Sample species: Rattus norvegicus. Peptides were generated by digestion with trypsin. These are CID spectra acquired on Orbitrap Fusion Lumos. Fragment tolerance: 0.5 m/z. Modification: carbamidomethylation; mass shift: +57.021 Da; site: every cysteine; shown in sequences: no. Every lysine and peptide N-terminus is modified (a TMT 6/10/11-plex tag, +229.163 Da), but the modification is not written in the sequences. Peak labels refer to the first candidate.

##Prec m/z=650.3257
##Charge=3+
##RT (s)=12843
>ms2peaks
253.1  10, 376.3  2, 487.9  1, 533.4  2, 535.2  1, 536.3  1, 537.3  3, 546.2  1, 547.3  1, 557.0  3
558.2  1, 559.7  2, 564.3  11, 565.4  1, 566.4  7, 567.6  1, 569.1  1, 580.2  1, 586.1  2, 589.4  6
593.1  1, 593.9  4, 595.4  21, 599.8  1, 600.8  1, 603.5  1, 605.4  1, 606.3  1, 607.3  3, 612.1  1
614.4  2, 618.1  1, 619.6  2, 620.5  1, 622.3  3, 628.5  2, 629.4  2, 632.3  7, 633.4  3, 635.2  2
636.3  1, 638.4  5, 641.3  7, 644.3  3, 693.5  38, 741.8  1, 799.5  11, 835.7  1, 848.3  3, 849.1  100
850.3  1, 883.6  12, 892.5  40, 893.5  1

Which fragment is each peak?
{"253.1": "y2", "564.3": "y5", "565.4": "y5 M+1", "644.3": "precursor-H2O+++", "693.5": "b10++", "799.5": "b12++", "849.1": "b13++", "883.6": "b14-H2O++", "892.5": "b14++"}

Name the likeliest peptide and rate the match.
ELEMVAAHQFPDVSF
Confidence: confident

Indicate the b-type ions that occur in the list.
b10, b12, b13 and b14.